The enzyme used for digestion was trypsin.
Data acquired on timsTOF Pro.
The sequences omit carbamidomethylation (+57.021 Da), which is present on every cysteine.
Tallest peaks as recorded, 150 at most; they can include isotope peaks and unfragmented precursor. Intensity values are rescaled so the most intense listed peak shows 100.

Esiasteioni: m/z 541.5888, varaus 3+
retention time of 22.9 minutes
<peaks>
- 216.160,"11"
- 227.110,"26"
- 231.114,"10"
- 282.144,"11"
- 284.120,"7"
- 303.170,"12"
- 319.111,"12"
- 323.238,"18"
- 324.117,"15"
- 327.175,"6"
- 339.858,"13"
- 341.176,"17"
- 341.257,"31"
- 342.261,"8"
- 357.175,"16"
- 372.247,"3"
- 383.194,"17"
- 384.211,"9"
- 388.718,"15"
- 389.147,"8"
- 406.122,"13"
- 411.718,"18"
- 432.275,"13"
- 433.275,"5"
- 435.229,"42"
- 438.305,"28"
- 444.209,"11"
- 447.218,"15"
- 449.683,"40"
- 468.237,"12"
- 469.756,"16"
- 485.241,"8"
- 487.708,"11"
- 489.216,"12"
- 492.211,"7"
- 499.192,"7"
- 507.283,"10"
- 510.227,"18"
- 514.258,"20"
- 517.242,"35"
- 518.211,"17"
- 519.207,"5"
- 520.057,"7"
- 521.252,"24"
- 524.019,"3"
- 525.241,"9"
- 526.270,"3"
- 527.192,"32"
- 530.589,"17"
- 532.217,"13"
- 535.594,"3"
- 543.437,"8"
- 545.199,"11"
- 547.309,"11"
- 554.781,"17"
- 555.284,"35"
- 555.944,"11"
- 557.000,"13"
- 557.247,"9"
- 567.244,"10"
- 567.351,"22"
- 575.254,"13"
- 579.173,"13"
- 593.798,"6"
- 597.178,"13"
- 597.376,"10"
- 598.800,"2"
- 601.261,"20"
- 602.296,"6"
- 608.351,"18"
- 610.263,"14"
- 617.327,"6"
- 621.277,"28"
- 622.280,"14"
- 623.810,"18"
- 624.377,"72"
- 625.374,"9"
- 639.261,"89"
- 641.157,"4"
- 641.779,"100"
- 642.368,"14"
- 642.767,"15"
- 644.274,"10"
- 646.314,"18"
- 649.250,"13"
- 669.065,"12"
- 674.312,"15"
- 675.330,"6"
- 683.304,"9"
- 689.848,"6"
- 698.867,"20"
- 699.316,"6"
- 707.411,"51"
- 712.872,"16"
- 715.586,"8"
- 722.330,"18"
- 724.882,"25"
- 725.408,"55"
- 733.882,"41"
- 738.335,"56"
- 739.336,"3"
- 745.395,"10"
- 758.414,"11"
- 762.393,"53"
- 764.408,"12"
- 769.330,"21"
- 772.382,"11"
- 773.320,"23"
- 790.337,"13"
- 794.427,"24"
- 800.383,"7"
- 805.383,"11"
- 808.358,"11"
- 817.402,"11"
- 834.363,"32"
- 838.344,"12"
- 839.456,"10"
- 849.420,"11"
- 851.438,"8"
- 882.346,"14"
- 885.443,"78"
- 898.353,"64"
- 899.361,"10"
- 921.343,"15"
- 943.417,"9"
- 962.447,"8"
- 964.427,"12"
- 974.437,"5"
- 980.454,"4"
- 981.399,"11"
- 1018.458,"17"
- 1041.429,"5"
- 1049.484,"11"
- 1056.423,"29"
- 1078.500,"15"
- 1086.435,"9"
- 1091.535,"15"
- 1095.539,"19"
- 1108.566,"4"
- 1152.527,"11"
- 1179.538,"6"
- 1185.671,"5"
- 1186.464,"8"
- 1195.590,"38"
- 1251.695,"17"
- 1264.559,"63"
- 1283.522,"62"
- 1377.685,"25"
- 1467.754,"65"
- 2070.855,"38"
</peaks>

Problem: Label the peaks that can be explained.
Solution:
m/z 510.227: y4
m/z 639.261: y5
m/z 738.335: y6
m/z 898.353: y7
m/z 449.683: y7 2+
m/z 1056.423: y9
m/z 641.779: y11 2+
m/z 341.257: b3
m/z 438.305: b4
m/z 567.351: b5
m/z 624.377: b6
m/z 725.408: b7
m/z 885.443: b8
m/z 492.211: y4-H2O
m/z 834.363: y7-CH4SO
m/z 981.399: y8-H2O
m/z 323.238: b3-H2O
m/z 707.411: b7-H2O
m/z 1095.539: b10-H2O
m/z 535.594: precursor-H2O 3+
m/z 284.120: PEG internal
m/z 389.147: CVE internal
m/z 545.199: PEGTC internal
m/z 342.261: b3 M+1
m/z 739.336: y6 M+1
m/z 899.361: y7 M+1

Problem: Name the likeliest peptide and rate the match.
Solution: KLVPEGTCVEM[+15.9949]ESK
Assignment confidence: 0.90

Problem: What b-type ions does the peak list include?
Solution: b3, b4, b5, b6, b7 and b8.

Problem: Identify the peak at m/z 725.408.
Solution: The identity of the m/z 725.408 peak is b7: the first 7 residues (KLVPEGT), charge 1+.

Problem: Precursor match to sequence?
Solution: -15.1 ppm, based on a calculated m/z of 541.5970.

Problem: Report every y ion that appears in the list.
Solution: y4, y5, y6, y7, y9 and y11.